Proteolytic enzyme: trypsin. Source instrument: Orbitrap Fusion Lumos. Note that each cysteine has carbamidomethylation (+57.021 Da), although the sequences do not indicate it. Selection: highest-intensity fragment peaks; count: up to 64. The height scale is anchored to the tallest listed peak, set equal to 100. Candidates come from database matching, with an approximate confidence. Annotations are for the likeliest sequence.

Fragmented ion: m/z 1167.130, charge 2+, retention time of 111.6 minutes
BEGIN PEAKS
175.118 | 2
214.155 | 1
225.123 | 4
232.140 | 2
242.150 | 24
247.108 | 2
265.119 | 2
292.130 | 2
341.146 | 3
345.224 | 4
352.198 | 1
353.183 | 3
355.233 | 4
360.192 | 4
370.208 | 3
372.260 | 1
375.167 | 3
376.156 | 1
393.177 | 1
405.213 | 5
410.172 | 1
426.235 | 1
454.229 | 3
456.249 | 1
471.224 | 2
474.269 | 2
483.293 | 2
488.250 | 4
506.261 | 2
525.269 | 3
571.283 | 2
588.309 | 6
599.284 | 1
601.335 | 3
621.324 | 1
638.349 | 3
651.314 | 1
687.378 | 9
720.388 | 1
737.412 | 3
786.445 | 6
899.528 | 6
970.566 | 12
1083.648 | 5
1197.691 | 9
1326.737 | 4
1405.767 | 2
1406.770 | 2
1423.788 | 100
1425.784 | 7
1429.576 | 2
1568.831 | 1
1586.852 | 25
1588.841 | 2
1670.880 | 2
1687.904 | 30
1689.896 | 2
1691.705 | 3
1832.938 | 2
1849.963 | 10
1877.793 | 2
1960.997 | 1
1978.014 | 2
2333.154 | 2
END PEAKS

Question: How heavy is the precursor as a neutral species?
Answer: (m/z − 1.00728) × 2 = 2332.245 Da.

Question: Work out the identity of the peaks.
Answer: 175.12 y1, 214.16 a2, 225.12 b2-NH3, 232.14 y2, 242.15 b2, 247.11 internal YT-H2O, 265.12 internal YT, 292.13 internal QY, 341.15 internal PEN, 345.22 y3, 355.23 b3, 370.21 internal QLQ, 375.17 internal QYT-H2O, 393.18 internal QYT, 405.21 internal LQY, 454.23 internal PENI, 474.27 y4, 483.29 b4, 506.26 internal LQYT, 525.27 internal PENIA, 571.28 y5-NH3, 588.31 y5, 638.35 internal PENIAL, 687.38 y6, 786.45 y7, 899.53 y8, 970.57 y9, 1083.65 y10, 1197.69 y11, 1326.74 y12, 1405.77 y13-H2O, 1406.77 y13-NH3, 1423.79 y13, 1568.83 y14-H2O, 1586.85 y14, 1670.88 y15-NH3, 1687.90 y15, 1832.94 y16-H2O, 1961.00 y17-H2O

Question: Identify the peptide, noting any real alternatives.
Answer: LQLQYTYPENIALVVNEIGR (0.99)

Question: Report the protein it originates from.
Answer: ATP synthase subunit gamma (g.2178, A0A1B6EJI0, Cuerna arida), residues 116 to 135.